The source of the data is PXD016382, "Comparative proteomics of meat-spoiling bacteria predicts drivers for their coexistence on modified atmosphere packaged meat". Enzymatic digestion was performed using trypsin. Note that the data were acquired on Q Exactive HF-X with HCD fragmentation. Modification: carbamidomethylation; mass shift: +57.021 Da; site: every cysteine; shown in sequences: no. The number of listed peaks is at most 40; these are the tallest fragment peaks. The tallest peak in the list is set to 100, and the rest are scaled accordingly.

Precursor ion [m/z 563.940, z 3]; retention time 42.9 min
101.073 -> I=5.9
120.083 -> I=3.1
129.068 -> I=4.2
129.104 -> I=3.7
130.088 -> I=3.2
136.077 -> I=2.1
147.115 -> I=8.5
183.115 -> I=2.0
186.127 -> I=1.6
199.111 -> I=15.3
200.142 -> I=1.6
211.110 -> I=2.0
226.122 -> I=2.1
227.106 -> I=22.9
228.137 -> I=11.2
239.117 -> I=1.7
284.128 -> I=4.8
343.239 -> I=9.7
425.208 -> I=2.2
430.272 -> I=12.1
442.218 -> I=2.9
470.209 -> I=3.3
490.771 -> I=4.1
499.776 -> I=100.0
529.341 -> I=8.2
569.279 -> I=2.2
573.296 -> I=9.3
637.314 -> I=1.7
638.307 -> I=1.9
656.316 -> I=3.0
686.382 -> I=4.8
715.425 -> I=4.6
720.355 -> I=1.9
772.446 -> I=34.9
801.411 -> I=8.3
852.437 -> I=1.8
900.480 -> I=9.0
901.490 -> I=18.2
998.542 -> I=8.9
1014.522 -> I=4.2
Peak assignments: none
Top hit: no peptide assigned